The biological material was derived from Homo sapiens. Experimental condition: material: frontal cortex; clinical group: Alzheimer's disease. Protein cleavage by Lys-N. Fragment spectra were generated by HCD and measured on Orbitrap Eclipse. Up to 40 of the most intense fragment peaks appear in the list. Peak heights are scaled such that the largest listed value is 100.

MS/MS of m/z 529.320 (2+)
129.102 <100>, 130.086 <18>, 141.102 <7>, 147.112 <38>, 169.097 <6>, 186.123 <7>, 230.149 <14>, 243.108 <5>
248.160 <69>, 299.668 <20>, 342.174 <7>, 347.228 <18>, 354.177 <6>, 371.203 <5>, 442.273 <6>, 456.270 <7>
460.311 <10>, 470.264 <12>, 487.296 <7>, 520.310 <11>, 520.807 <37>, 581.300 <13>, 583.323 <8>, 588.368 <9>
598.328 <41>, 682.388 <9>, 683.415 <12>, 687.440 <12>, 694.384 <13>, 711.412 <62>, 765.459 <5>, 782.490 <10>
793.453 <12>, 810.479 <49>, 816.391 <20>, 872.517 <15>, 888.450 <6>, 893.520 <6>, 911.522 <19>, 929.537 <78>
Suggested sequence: KGGQVQIVTK - 99%
Modifications: none
Intensity explained: 90%
Bond coverage: 8 of 9
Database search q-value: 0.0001
From protein: Microtubule-associated protein 2 (MAP2, P11137)
Protein's organism: Homo sapiens
Order not fixed by the main ion series: G3-Q4
Assignments:
- y1-H2O, 129.102
- y9, 929.537
- y2, 248.160
- b7, 711.412
- b8, 810.479
- b6, 598.328
- y1, 147.112
- precursor-NH3++, 520.807
- b6++, 299.668
- b9, 911.522
- y3, 347.228
- y1-NH3, 130.086
- y8, 872.517
- y2-H2O, 230.149
- b7-NH3, 694.384
- b6-NH3, 581.300
- y6, 687.440
- b8-NH3, 793.453
- a7, 683.415
- precursor-H2O++, 520.310
- y4, 460.311
- a8, 782.490
- y5, 588.368
- b9++, 456.270
- b2, 186.123
- internal-GGQV, 342.174
- b9-H2O, 893.520
- b4-NH3, 354.177
- b2-NH3, 169.097
- b4, 371.203
- internal-GGQ, 243.108